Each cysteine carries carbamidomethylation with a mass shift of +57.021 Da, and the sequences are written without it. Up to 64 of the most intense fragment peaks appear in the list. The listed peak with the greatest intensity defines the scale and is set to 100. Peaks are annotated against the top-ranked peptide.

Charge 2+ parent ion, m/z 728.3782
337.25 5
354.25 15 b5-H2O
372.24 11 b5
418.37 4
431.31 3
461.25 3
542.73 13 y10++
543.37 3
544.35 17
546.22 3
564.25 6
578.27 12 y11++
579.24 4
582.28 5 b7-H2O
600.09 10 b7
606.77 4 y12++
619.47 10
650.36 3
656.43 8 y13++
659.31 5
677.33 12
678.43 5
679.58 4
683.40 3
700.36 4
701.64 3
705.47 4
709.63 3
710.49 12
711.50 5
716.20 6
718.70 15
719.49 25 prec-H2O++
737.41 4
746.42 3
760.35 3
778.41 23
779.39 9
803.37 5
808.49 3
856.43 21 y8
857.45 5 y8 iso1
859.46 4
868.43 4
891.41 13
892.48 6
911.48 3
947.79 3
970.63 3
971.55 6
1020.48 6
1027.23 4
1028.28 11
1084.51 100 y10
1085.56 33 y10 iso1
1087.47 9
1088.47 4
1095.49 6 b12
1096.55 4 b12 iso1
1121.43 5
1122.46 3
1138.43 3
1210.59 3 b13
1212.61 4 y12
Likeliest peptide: GSVGAPMPGEVIDVK - 99%
Chemical formula: C63H106N16O21S
Mass error: -1.4 ppm
Intensity explained: 50%
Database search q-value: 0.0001
Order not shown by the fragments: G1-S2, P6-M7, P8-I12, V14-K15

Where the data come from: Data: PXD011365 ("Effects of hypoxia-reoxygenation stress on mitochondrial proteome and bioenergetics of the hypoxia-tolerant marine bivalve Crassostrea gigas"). Species sampled: Magallana gigas. Conditions of this sample: material: gill mitochondria; extract: phosphoprotein-enriched mitochondrial proteins. The protein sample was treated with trypsin for digestion. Fragment masses are of low resolution, good to about 0.5 m/z.